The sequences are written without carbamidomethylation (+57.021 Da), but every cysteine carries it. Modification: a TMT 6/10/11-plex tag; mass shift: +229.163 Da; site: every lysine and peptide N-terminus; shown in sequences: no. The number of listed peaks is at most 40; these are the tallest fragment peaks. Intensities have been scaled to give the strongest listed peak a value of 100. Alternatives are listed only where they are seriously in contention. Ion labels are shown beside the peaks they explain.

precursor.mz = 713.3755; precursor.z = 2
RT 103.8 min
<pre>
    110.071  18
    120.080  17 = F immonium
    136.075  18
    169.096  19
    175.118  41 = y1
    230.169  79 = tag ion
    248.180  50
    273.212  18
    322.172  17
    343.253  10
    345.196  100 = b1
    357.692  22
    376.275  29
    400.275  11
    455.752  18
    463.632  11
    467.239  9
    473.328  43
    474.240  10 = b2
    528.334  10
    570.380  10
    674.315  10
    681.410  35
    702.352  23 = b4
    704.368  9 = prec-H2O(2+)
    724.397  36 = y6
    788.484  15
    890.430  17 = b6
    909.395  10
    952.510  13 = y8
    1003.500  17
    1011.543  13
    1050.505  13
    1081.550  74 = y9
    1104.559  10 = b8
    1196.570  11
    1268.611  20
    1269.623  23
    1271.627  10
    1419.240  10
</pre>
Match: N[+0.9840]EIDSTLTFR
Confidence: 99%
Other contenders: none found
Modified residues: deamidation on N1; Chemical formula: C59[13C]4H101N14[15N]O22; Calculated mass: 1424.7350 Da; Protein: Succinate dehydrogenase [ubiquinone] iron-sulfur subunit, mitochondrial (SDHB, A0ABI7ZAK4); Position in protein: 82-91; Observed mass: 1424.736 Da; Residues the ladder does not order: I3-D4, S5-T6, L7-T8

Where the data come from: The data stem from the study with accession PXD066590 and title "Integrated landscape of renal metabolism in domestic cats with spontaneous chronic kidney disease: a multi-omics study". Species: Felis catus. Recorded for this sample: material: kidney cortex. Enzymatic digestion was performed using trypsin. The experiment used Orbitrap Fusion Lumos as its mass spectrometer.